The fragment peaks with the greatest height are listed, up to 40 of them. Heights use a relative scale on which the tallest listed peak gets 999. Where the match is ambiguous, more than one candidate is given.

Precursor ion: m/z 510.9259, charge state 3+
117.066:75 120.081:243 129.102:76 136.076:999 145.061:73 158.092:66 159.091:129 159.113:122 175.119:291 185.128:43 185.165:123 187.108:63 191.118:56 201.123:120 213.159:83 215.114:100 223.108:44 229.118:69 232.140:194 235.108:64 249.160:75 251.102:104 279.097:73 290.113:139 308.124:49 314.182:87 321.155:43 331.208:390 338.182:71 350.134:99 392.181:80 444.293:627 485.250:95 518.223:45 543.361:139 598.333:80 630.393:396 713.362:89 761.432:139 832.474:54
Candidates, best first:
1. GSYLDYAMSVIVGR (99%)
Modified residues: none | Chemical formula: C68H107N17O21S | Calculated mass: 1529.7548 Da | Precursor error: +0.7 ppm | Matched intensity: 83% | Backbone bonds with an ion: 10 of 13 | Protein match: DNA gyrase subunit A (gyrA, B6EN41) | Residues: 25-38
Identified fragments:
* 117.066 = a2
* 136.076 = Imm-Y
* 145.061 = b2
* 158.092 = y1-NH3
* 159.113 = SV-CO internal
* 175.119 = y1
* 185.165 = VI-CO internal
* 187.108 = SV internal
* 201.123 = LD-CO internal
* 213.159 = VI internal
* 215.114 = y2-NH3
* 223.108 = SY-CO internal
* 229.118 = LD internal
* 232.140 = y2
* 235.108 = YA internal
* 251.102 = SY internal
* 279.097 = DY internal
* 290.113 = b3-H2O
* 308.124 = b3
* 314.182 = y3-NH3
* 331.208 = y3
* 350.134 = DYA internal
* 392.181 = YLD internal
* 444.293 = y4
* 518.223 = b5-H2O
* 543.361 = y5
* 630.393 = y6
* 761.432 = y7
* 832.474 = y8

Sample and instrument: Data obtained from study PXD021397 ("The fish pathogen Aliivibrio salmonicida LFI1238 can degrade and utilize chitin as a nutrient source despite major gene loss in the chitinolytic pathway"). Sample origin: Aliivibrio salmonicida LFI1238. Cultures in minimal medium with 1% beta-chitin harvested at mid-exponential phase; supernatant, pellet and chitin-bound fractions; BugBuster lysis, TCA precipitation, short SDS-gel cleanup, in-gel trypsin digestion, C18 ZipTip; label-free LC-MS/MS on Q Exactive. The sample: strain: LFI1238; medium: minimal medium with 1% beta-chitin as sole carbon source; time: mid-exponential phase. Protease: trypsin. The spectra come from Q Exactive, and fragmentation was by HCD.